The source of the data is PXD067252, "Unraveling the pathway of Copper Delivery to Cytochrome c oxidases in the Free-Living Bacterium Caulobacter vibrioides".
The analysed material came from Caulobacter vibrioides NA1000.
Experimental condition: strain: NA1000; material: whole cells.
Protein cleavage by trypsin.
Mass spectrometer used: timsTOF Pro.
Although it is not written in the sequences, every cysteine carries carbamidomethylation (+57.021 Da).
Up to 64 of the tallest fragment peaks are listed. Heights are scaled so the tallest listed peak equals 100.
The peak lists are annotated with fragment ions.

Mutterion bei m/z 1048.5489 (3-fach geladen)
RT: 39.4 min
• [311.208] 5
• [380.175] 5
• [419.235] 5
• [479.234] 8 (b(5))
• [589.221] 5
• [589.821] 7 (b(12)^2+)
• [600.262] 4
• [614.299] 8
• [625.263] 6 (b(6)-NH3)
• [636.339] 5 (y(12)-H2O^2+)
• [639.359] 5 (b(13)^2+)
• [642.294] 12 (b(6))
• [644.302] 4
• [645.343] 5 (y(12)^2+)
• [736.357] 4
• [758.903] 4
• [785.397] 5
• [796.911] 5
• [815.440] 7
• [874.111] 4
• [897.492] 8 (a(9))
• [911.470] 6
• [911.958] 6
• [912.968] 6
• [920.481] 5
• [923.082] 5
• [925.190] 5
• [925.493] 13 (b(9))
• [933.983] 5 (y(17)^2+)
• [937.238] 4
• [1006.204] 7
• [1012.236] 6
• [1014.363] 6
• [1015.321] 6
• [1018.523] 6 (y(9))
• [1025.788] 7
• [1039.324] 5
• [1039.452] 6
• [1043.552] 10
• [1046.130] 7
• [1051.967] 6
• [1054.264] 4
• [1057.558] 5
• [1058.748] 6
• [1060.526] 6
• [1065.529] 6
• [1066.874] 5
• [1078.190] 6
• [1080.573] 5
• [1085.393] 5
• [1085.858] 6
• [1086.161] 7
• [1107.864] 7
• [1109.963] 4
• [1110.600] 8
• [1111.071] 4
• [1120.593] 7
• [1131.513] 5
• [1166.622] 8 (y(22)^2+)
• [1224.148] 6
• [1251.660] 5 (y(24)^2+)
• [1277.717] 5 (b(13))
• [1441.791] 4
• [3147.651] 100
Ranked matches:
#1 AGHVNYGIIPGVVYTSPEVATVGKTEDELK [good, 90%]
Formula: C141H223N35O46 | Calculated mass: 3142.6186 Da | Matched intensity: 21% | Backbone bonds with an ion: 8 of 29 | Precursor neutral mass: 3142.625 Da | Order not fixed by the main ion series: A1-N5, G7-I8, P10-V12, Y14-E18, V19-T21, V22-K30